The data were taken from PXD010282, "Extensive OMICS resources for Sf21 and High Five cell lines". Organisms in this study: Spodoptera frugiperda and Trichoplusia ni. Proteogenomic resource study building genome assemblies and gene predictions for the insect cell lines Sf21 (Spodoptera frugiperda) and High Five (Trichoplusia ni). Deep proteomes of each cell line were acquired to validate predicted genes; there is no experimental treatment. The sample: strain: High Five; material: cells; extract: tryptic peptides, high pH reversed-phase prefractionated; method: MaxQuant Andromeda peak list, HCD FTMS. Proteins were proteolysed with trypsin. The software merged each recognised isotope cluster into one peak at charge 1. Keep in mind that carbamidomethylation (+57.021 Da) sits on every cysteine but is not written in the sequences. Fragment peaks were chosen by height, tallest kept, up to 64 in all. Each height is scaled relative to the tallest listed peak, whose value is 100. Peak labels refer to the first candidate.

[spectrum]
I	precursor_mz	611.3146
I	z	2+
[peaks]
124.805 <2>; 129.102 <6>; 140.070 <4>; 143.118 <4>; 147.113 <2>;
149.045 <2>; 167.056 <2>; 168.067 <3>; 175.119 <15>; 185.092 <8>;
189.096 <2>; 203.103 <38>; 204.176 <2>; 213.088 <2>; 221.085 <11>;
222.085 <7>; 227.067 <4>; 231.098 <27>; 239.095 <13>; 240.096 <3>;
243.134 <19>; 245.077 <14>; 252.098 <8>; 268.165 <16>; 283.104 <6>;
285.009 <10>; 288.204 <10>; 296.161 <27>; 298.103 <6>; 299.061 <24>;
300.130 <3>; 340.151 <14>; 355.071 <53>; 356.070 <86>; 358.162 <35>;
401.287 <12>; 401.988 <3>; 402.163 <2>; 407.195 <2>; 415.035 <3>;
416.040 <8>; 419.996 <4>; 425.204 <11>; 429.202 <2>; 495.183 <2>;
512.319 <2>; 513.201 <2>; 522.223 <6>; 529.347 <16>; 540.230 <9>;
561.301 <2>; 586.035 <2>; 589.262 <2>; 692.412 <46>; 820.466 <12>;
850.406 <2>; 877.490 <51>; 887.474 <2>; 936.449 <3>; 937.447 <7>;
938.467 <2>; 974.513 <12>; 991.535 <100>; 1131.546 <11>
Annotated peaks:
175.119 → y1 +R
288.204 → y2 +L
401.287 → y3 +L
529.347 → y4 +Q
692.412 → y5 +Y
820.466 → y6 +Q
877.490 → y7 +G
991.535 → y8 +N
231.098 → b2 +TE
402.163 → b4 +NG
512.319 → y4-NH3
974.513 → y8-NH3
213.088 → b2-H2O
203.103 → a2
300.130 → internal NGQ
Candidate: TENGQYQLLR, firm, 99%
Monoisotopic mass: 1220.6149 Da
Explained intensity: 42%
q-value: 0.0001
Precursor neutral mass: 1220.615 Da
Residues whose order the peaks leave open: T1-E2